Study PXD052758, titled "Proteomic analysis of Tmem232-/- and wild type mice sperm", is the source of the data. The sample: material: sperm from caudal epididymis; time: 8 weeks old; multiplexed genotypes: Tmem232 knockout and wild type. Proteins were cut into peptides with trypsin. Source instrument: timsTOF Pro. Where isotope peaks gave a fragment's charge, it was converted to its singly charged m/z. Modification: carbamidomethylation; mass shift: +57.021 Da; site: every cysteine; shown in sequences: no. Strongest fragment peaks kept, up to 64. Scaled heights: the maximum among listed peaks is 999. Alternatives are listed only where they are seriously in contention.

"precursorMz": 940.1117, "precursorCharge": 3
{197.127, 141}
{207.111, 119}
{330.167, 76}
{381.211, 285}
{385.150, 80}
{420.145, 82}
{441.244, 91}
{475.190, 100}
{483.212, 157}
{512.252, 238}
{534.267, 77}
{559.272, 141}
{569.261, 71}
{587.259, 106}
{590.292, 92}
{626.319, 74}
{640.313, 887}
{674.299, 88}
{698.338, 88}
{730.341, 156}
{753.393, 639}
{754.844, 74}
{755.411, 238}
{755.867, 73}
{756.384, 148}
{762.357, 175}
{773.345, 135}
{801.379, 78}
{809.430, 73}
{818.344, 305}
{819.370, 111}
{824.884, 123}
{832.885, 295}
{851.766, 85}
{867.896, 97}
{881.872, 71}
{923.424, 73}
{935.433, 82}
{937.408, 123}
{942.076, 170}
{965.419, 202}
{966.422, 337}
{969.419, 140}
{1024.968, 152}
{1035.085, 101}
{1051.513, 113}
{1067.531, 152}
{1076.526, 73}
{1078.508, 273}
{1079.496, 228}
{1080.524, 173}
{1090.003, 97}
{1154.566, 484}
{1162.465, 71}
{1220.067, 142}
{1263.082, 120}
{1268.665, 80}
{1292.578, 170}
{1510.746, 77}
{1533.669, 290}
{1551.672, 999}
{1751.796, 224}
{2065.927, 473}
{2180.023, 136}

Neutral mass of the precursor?
From (m/z − 1.00728) × 3 we get 2817.313 Da.

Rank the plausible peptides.
KIDSDSDGFLTENELSQWIQMSFK
Match confidence: 0.99

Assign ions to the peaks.
330.167 (int(ELS)) | 381.211 (y3) | 483.212 (b9^2) | 512.252 (y4) | 534.267 (y8^2) | 559.272 (b5) | 640.313 (y5) | 753.393 (y6) | 755.867 (y12^2) | 818.344 (b8) | 832.885 (b15^2) | 867.896 (b16-NH3^2) | 965.419 (b9) | 1024.968 (b18-NH3^2) | 1067.531 (y8) | 1078.508 (b10) | 1090.003 (b19^2) | 1154.566 (y9) | 1263.082 (b22^2) | 1510.746 (y12) | 1533.669 (b14-H2O) | 1551.672 (b14) | 1751.796 (b16) | 2065.927 (b18)

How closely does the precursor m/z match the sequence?
We calculate m/z 940.1129, so the error is -1.2 ppm.

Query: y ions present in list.
y3, y4, y5, y6, y8, y9 and y12.

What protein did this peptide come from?
Reticulocalbin-2 (Rcn2, Q8BP92), residues 75 to 98.

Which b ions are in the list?
b5, b8, b9, b10, b14, b15, b16, b18, b19 and b22.